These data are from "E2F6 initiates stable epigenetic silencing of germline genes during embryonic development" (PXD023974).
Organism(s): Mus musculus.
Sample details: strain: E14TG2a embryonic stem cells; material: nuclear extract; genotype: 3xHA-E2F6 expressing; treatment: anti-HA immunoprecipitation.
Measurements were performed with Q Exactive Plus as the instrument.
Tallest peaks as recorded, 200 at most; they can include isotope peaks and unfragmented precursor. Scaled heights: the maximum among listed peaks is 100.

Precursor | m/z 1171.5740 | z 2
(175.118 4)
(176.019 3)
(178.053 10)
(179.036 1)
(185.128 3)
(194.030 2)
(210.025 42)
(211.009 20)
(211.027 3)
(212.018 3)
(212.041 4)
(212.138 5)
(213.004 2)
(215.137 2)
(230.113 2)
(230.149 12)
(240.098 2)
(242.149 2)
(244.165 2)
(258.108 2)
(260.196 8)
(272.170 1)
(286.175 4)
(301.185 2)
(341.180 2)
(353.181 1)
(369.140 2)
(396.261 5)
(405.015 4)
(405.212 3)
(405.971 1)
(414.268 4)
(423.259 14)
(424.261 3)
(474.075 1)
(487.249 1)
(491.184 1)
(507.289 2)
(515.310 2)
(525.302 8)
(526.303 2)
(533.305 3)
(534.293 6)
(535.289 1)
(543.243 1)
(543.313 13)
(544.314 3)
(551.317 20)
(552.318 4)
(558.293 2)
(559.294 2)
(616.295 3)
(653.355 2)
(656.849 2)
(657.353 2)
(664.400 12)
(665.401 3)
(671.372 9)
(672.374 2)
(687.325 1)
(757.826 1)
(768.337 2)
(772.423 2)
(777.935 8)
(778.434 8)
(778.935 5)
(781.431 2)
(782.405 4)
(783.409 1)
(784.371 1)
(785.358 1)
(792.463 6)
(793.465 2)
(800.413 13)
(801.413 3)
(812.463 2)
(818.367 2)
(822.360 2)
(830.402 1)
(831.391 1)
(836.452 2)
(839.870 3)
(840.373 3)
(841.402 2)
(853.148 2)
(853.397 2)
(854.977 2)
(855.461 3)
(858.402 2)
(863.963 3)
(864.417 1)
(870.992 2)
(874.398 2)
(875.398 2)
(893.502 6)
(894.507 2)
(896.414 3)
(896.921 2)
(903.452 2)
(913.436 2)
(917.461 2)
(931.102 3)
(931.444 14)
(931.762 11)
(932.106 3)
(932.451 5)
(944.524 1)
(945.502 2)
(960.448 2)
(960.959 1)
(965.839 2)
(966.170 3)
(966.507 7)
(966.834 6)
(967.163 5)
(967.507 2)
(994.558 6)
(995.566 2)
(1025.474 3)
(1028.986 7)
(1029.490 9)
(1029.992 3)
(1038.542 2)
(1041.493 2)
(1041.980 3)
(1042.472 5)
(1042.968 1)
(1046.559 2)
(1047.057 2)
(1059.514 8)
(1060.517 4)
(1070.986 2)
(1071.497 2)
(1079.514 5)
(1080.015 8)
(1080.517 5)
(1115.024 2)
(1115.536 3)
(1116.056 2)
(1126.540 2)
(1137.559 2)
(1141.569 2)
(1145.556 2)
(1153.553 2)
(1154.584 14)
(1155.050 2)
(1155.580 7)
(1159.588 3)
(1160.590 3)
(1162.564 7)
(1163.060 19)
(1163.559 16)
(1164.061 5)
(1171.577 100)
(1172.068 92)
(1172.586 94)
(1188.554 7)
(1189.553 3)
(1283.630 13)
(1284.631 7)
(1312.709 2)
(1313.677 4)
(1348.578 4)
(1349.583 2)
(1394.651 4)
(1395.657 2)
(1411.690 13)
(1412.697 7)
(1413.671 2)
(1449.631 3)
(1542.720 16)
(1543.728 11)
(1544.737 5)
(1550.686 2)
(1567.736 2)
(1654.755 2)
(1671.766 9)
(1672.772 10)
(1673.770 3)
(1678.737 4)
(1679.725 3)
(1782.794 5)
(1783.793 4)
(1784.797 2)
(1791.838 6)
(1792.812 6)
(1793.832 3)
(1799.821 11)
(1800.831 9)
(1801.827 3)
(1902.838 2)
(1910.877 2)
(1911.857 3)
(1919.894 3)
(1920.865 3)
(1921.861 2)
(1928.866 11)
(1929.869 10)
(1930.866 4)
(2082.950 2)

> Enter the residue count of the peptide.
The peptide has 19 residues.

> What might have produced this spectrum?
{"LATKEQEMQEC(+57.02)TTQIQYLK": "very high"}

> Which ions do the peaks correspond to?
b2	185.128
internal TK-H2O	212.138
internal TQ	230.113
internal TK	230.149
internal EQ-H2O	240.098
internal QI	242.149
internal EQ	258.108
y2	260.196
b3	286.175
internal ATK	301.185
b4-H2O	396.261
internal IQY	405.212
b4	414.268
y3	423.259
y3 13C	424.261
internal TKEQ	487.249
internal C(+57.02)TTQ	491.184
a5	515.310
b5-H2O	525.302
b5-H2O 13C	526.303
y4-H2O	533.305
y4-NH3	534.293
y4-NH3 13C	535.289
b5	543.313
b5 13C	544.314
y4	551.317
y4 13C	552.318
b6-H2O	653.355
y5	664.400
y5 13C	665.401
b6	671.372
b6 13C	672.374
a7	772.423
b7-H2O	782.405
b7-H2O 13C	783.409
y6	792.463
y6 13C	793.465
b7	800.413
b7 13C	801.413
b14++	839.870
b14++ 13C	840.373
y7	893.502
y7 13C	894.507
b15++	896.414
b15++ 13C	896.921
a8	903.452
b8-H2O	913.436
b8	931.444
b8 13C	932.451
b16++	960.448
b16++ 13C	960.959
y8	994.558
y8 13C	995.566
y16++	1028.986
y16++ 13C	1029.490
y16++ 13C2	1029.992
b9-H2O	1041.493
b17++	1041.980
b9-NH3	1042.472
b9	1059.514
b9 13C	1060.517
y17-NH3++	1070.986
y17-NH3++ 13C	1071.497
y17++	1079.514
y17++ 13C	1080.015
y17++ 13C2	1080.517
y18++	1115.024
y18++ 13C	1115.536
y18++ 13C2	1116.056
y9-NH3	1137.559
y9	1154.584
y9 13C	1155.580
precursor-H2O++	1162.564
precursor-NH3++	1163.060
precursor-NH3++ 13C	1163.559
precursor-NH3++ 13C2	1164.061
precursor++	1171.577
precursor++ 13C	1172.068
precursor++ 13C2	1172.586
b10	1188.554
b10 13C	1189.553
y10	1283.630
y10 13C	1284.631
b11	1348.578
b11 13C	1349.583
y11-NH3	1394.651
y11-NH3 13C	1395.657
y11	1411.690
y11 13C	1412.697
b12	1449.631
y12	1542.720
y12 13C	1543.728
y12 13C2	1544.737
b13	1550.686
y13-NH3	1654.755
y13	1671.766
y13 13C	1672.772
y13 13C2	1673.770
b14	1678.737
b14 13C	1679.725
y14-NH3	1782.794
y14-NH3 13C	1783.793
y14-NH3 13C2	1784.797
b15	1791.838
b15 13C	1792.812
b15 13C2	1793.832
y14	1799.821
y14 13C	1800.831
y14 13C2	1801.827
b16-NH3	1902.838
y15-H2O	1910.877
y15-NH3	1911.857
b16	1919.894
y15	1928.866
y15 13C	1929.869
y15 13C2	1930.866
b17	2082.950

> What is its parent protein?
Pre-mRNA-splicing regulator WTAP (Wtap, Q9ER69), residues 80 to 98.

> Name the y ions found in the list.
y2, y3, y4, y5, y6, y7, y8, y9, y10, y11, y12, y13, y14, y15, y16, y17 and y18.

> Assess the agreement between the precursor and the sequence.
Theory gives m/z 1171.5720; the error is then +1.7 ppm.